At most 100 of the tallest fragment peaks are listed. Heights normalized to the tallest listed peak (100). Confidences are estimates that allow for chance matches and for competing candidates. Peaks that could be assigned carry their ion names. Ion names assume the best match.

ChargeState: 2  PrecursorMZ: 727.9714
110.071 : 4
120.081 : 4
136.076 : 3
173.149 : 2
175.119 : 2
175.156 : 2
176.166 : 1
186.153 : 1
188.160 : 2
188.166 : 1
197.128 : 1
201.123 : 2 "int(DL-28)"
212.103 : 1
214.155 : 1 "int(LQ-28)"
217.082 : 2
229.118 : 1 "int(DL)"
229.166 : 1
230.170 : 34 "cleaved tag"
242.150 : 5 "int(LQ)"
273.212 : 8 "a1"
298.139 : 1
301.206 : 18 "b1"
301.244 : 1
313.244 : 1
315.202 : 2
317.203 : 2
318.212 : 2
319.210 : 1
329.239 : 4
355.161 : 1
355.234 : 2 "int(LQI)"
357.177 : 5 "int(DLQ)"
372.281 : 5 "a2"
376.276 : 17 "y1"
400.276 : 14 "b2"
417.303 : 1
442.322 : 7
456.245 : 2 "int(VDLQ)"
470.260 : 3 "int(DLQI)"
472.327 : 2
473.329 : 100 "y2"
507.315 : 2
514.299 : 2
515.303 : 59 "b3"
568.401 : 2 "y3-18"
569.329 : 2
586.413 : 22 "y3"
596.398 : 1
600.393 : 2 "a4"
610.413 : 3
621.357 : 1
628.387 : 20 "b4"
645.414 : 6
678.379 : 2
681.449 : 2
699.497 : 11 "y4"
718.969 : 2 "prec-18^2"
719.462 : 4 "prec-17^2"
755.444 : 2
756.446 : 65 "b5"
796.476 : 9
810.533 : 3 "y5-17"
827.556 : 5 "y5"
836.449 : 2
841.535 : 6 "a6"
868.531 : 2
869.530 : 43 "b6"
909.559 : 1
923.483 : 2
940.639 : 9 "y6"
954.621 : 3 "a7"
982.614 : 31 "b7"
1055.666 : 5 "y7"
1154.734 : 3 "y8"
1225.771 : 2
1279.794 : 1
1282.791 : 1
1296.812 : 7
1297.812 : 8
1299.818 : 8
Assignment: [TMT6plex]-AVDLQILPK[TMT6plex]
Assignment confidence: confident
Close rivals: none in contention
PTMs: a TMT 6/10/11-plex tag on the N-terminus and a TMT 6/10/11-plex tag on K9
Theoretical neutral mass: 1453.9274 Da
Share of listed intensity explained: 81%
Bonds covered: 8 of 8
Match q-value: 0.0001
Stretches of unproven order: none

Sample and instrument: Taxon: Mus musculus. The sample was digested using trypsin. How were the spectra acquired? On Orbitrap Exploris 240, using HCD.